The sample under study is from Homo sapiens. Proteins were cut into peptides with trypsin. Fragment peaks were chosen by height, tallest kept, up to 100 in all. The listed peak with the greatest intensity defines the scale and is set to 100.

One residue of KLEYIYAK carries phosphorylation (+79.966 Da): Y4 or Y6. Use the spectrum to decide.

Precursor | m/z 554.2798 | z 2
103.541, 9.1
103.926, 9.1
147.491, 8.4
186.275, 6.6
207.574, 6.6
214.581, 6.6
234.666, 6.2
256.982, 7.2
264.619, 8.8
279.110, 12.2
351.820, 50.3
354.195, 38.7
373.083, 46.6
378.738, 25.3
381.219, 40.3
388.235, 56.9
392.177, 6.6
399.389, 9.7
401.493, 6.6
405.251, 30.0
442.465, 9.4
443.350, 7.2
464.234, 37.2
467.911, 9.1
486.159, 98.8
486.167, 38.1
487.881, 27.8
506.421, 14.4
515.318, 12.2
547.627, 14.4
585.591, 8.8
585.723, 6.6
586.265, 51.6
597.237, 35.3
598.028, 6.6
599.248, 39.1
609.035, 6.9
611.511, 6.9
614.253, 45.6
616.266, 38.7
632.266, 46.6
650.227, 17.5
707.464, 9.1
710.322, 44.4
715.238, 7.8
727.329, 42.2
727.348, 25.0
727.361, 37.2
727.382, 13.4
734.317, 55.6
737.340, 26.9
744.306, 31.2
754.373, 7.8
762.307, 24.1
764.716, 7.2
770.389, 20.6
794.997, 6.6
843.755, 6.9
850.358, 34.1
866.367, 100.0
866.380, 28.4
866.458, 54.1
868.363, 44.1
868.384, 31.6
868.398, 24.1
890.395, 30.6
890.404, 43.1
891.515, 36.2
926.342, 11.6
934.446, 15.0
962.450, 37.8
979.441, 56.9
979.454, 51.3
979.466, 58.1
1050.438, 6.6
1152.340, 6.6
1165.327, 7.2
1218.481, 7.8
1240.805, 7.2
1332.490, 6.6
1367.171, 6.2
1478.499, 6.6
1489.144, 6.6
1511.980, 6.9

With the modification on Y4 there is a fit to y3 at 381.219, b4 at 614.253 and b5 at 727.348; with it on Y6 there is not. Modified at Y4: KLEY[+79.9663]IYAK.

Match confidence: very strong, 98%
Fragment matches: y6 at 866.367 | a4 at 586.265 | y7 at 979.454 | b4 at 614.253 | b5-NH3 at 710.322 | b6 at 890.404 | y3 at 381.219 | b4-NH3 at 597.237 | y5 at 737.340 | b5 at 727.348